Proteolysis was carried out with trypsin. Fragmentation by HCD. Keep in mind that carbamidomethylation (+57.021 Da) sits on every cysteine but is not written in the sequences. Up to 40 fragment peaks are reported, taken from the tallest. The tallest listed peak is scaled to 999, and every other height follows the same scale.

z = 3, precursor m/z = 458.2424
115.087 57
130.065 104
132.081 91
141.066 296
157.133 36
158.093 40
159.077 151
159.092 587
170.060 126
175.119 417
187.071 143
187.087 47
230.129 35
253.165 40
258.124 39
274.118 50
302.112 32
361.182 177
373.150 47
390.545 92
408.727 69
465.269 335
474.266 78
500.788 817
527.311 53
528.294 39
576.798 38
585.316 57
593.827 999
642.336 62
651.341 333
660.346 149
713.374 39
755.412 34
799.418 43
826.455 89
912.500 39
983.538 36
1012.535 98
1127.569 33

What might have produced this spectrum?
ADWALRWIADR
Certainty: 0.99

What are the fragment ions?
175.12 y1 +R | 361.18 y3 +AD | 474.27 y4 +I | 660.35 y5 +W | 408.73 y6++ +R | 465.27 y7++ +L | 500.79 y8++ +A | 593.83 y9++ +W | 651.34 y10++ +D | 187.07 b2 +AD | 373.15 b3 +W | 713.37 b6 +ALR | 1012.54 b8 +WI | 158.09 y1-NH3 | 642.34 y5-H2O | 799.42 y6-NH3 | 912.50 y7-NH3 | 983.54 y8-NH3 | 585.32 y9-NH3++ | 159.08 a2 | 230.13 int WA-CO | 258.12 int WA | 274.12 int DW-CO | 302.11 int DW | 527.31 int WALR | 159.09 Imm-W

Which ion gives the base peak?
The ion y9++ gives the peak at m/z 593.827; it corresponds to the last 9 residues (WALRWIADR), charge 2+.